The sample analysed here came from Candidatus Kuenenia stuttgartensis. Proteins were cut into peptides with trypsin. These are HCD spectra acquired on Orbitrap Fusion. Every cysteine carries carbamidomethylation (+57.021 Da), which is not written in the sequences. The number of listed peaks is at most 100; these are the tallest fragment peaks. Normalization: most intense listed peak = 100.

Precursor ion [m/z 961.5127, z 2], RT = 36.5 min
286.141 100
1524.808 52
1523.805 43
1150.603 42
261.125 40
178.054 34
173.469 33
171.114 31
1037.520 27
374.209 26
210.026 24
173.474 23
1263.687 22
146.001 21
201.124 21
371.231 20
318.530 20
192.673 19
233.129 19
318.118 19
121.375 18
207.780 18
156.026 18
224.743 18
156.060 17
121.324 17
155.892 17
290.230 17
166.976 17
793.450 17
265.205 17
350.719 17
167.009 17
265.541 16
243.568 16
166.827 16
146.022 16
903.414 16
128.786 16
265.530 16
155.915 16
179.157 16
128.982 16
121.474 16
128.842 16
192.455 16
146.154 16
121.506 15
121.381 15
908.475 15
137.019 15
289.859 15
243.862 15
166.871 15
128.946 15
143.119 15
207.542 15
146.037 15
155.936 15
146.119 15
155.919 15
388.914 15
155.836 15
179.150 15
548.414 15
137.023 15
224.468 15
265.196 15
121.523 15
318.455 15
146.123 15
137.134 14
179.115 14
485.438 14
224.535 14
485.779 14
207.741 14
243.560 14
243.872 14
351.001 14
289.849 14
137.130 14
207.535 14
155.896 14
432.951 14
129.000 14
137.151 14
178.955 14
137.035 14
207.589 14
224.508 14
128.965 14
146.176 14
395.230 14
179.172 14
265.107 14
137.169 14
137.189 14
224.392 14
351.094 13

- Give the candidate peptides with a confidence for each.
  1) GLDIPYIIEDGDILTFK [confident, 99%]

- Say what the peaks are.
  143.12,a2
171.11,b2
286.14,b3
395.23,y3
793.45,y7
908.48,y8
1037.52,y9
1150.60,y10
1263.69,y11
1523.81,y13
1524.81,y13 iso1

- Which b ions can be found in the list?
  b2 and b3.

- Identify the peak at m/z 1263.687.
  The ion at m/z 1263.687 is y11, corresponding to the last 11 residues (IIEDGDILTFK), charge 1+.